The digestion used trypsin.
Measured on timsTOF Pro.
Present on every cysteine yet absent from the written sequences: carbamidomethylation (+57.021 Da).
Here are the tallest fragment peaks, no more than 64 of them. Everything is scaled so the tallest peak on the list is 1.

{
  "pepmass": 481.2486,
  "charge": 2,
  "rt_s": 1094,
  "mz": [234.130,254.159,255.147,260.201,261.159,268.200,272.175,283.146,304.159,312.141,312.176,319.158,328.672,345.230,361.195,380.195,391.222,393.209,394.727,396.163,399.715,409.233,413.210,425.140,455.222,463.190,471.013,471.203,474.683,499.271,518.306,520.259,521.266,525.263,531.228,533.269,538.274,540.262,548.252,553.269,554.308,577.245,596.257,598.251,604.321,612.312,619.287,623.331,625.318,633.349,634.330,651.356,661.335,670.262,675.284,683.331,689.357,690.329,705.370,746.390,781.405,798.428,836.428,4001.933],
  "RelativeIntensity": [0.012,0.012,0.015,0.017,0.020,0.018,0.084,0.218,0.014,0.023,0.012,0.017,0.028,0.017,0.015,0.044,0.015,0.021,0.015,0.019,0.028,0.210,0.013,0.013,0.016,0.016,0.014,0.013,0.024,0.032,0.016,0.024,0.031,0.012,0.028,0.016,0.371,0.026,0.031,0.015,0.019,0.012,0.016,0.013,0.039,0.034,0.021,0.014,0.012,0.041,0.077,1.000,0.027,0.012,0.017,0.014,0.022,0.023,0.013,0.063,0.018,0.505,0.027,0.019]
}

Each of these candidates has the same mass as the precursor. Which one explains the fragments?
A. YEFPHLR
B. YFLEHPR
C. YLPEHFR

(B)
Matching b and y ions: 2 for A, 8 for B and 2 for C.

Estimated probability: 99%
Peak annotations: y2-NH3 (255.147), internal FL (261.159), y2 (272.175), a2 (283.146), internal LEH (380.195), y3-H2O (391.222), y6(2+) (399.715), y3 (409.233), y4-H2O (520.259), y4 (538.274), b4 (553.269), y5-H2O (633.349), y5-NH3 (634.330), y5 (651.356), b5 (690.329), y6-NH3 (781.405), y6 (798.428)